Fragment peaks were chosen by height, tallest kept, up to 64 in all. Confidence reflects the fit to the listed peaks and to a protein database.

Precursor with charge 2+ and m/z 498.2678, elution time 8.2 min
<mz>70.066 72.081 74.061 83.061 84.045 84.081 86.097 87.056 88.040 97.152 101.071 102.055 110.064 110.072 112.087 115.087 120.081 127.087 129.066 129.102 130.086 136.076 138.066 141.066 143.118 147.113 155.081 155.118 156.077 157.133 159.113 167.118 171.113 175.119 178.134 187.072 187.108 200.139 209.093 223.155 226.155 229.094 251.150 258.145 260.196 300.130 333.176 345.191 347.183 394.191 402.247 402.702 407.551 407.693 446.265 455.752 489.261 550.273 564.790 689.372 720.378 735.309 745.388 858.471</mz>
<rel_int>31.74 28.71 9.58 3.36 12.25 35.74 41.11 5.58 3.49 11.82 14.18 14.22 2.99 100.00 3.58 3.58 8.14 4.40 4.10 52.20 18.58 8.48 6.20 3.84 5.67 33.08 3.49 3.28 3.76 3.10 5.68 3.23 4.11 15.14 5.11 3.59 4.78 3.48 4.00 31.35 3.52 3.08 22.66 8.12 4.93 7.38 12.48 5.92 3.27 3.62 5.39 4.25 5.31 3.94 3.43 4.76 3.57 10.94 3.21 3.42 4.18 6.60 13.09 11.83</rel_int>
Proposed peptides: {"HLNNALGEK": "high"}
Chemical formula: C42H70N14O14 | Theoretical neutral mass: 994.5196 Da | Error: +1.5 ppm | Cleavages seen: 6 of 8 | Protein: Apolipophorins (Q9U943)
Identified fragments:
m/z 110.07: imm. H
m/z 129.10: y(1)-H2O
m/z 86.10: imm. L/I
m/z 84.08: imm. K-NH3
m/z 147.11: y(1)
m/z 223.16: a(2)
m/z 251.15: b(2)
m/z 130.09: y(1)-NH3
m/z 102.06: imm. E
m/z 745.39: y(7)
m/z 333.18: y(3)
m/z 84.05: imm. E-H2O
m/z 858.47: y(8)
m/z 550.27: b(5)
m/z 258.15: y(2)-H2O
m/z 300.13: internal NNA
m/z 143.12: internal LG-CO
m/z 87.06: imm. N
m/z 720.38: b(7)
m/z 171.11: internal LG
m/z 187.07: internal GE
m/z 489.26: p-H2O 2+
m/z 446.27: y(4)
m/z 347.18: b(3)-H2O
m/z 229.09: internal NN

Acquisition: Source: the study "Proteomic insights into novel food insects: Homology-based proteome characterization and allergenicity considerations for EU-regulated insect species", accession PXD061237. Conditions of this sample: material: dried whole insect powder. Protease: trypsin. MS/MS acquired on Q Exactive HF.